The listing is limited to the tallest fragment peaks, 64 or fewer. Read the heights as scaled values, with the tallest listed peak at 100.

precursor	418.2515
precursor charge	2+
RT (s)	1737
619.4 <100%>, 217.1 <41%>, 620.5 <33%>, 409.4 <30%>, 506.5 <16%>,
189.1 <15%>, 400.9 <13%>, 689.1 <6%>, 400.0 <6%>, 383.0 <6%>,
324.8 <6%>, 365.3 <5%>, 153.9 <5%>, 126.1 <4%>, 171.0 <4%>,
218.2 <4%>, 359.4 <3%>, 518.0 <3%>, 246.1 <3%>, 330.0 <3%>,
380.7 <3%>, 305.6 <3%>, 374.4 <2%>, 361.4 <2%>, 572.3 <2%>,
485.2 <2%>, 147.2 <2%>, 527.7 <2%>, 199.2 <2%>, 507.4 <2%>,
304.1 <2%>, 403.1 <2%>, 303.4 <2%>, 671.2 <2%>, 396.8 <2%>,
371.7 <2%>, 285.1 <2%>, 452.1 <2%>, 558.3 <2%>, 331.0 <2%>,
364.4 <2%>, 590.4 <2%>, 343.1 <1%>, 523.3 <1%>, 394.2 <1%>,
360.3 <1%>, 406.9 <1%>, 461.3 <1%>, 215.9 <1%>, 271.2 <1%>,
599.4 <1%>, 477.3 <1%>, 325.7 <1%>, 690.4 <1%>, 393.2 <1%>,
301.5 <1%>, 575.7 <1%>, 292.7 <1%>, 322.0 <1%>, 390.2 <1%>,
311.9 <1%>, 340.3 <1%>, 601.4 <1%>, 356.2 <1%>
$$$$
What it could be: {"SEIFLVK": 0.99}
Mods: none | Monoisotopic mass: 834.4851 Da | Share of listed intensity explained: 66% | Bonds covered: 5 of 6 | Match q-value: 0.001 | Protein match: Bloodstream-specific protein 2 (BS2, P12865) | Location: 36-42 | Residues whose order the peaks leave open: S1-E2
Peaks accounted for: 147.2: y1, 246.1: y2, 359.4: y3, 506.5: y4, 619.4: y5, 217.1: b2, 199.2: b2-H2O, 572.3: b5-H2O, 189.1: a2, 409.4: precursor-H2O 2+, 507.4: y4 isotope, 620.5: y5 isotope

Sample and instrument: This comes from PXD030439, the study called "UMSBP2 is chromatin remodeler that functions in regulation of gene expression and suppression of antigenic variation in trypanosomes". Taxonomy: Trypanosoma brucei. The study examines whether the Trypanosoma brucei zinc-finger protein UMSBP2 acts as a chromatin remodeler. Proteins binding UMSBP2 were captured from cell lysate on an affinity column carrying UMSBP2, eluted with high salt, separated by SDS-PAGE, and gel bands were identified by LC-MS/MS. Experimental condition: material: cell lysate; treatment: affinity pull-down with TbUMSBP2 bait; extract: high-salt eluate, SDS-PAGE gel band, tryptic digest. Digestion: trypsin. Tandem mass spectra were obtained on LTQ Orbitrap by means of CID fragmentation. MS2 resolution: low (0.5 m/z tolerance).